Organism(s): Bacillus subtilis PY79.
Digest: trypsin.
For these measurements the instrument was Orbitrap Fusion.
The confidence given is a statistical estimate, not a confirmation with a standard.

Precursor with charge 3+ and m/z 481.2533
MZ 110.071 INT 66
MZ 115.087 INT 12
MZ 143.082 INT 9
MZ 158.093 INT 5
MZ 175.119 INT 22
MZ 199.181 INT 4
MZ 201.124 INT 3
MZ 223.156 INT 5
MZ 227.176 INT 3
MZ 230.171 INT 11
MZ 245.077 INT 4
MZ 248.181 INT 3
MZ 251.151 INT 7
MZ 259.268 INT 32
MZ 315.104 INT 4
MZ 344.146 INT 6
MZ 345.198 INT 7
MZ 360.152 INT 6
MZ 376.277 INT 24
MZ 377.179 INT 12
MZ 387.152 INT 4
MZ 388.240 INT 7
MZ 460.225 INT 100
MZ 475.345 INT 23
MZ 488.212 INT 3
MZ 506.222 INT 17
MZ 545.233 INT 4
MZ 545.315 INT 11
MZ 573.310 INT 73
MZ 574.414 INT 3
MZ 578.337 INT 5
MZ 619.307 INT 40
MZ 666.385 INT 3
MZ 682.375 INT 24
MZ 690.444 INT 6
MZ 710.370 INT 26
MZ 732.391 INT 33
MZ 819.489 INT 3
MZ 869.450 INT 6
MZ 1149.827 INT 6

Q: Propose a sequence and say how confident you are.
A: [+229.1629]-N[+0.9840]DLHLLESDR, near certain, 99%

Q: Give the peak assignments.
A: b2 (460.23), b3 (573.31), imm H (110.07), y5 (619.31), y6 (732.39), b4 (710.37), a4 (682.38), y1 (175.12), y4 (506.22), y3 (377.18), a3 (545.32), tag ion (230.17), b1 (345.20), int. LH (251.15), y3-NH3 (360.15), y7 (869.45), int. LH-CO (223.16), y1-NH3 (158.09), int. LL-CO (199.18), y4-H2O (488.21), int. LL (227.18)

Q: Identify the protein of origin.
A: Putative NAD(P)H nitroreductase YfkO (yfkO, O34475), residues 128 to 137.